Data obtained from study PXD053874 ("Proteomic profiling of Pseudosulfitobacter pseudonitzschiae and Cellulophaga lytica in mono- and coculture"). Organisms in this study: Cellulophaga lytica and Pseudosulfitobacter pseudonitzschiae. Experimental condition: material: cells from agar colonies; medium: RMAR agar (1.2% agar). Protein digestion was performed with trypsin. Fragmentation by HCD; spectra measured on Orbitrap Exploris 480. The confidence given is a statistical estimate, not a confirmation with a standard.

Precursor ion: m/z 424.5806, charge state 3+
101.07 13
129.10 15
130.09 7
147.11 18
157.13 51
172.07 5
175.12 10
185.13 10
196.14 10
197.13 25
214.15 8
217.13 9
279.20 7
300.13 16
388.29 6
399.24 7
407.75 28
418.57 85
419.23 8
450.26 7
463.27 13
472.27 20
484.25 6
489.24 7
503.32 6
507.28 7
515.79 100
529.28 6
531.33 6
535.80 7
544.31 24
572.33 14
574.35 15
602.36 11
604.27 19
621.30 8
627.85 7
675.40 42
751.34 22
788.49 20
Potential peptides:
1. ALGNQLTADKIK	90%
Mods: none; Molecular formula: C55H98N16O18; Calculated mass: 1270.7245 Da; Intensity explained: 39%; Backbone bonds with an ion: 7 of 11; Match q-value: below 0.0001; From protein: DNA topoisomerase (ATP-hydrolyzing) (Celly_2984, F0RCR9); Species: Cellulophaga lytica; Observed mass: 1270.720 Da; Stretches of unproven order: A1-L2, G3-Q5, K10-I11
Assignments:
147.11: y1
388.29: y3
503.32: y4
574.35: y5
675.40: y6
788.49: y7
544.31: y10^2+
185.13: b2
484.25: b5
129.10: y1-H2O
130.09: y1-NH3
450.26: y8-NH3^2+
535.80: y10-NH3^2+
157.13: a2
214.15: a3
172.07: internal-GN
300.13: internal-GNQ
101.07: Q immonium